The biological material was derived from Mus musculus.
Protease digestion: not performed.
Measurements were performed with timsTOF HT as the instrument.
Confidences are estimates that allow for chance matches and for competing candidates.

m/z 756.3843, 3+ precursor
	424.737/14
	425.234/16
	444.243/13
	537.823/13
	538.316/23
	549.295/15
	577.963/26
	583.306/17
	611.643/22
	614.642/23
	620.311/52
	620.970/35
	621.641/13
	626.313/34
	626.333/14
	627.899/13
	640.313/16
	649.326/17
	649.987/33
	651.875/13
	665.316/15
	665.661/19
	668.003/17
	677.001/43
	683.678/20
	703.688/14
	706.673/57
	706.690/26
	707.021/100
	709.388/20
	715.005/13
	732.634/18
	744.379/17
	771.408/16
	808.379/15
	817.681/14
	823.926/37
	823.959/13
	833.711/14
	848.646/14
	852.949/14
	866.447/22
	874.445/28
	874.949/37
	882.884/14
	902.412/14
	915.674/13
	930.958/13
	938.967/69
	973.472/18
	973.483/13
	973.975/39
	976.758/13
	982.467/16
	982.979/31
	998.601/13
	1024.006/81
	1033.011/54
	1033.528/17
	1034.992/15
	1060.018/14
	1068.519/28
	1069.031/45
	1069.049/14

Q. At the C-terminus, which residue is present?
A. Leucine or isoleucine, L/I.

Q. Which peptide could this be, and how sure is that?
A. SKEVPGHILLDIDNDTESTAL
Confidence: 99%
Close rivals: -

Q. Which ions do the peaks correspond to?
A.
444.243 → b4
424.737 → b8^2
537.823 → b10^2 +LL
651.875 → b12^2 +DI
709.388 → b13^2 +D
823.926 → b15^2 +ND
874.445 → b16^2 +T
938.967 → b17^2 +E
982.467 → b18^2 +S
1033.011 → b19^2 +T
1068.519 → b20^2 +A
973.483 → b18-H2O^2
973.975 → b18-NH3^2
1024.006 → b19-H2O^2
1060.018 → b20-NH3^2
874.949 → b16^2 isotope

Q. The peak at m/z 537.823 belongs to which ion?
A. At m/z 537.823 the ion is b10^2, which denotes the first 10 residues (SKEVPGHILL), charge 2+.

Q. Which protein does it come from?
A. Rho GTPase-activating protein 17 (Arhgap17, Q3UIA2), residues 826 to 846.

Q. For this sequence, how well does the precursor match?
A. m/z (calc) = 756.3849; error = -0.8 ppm.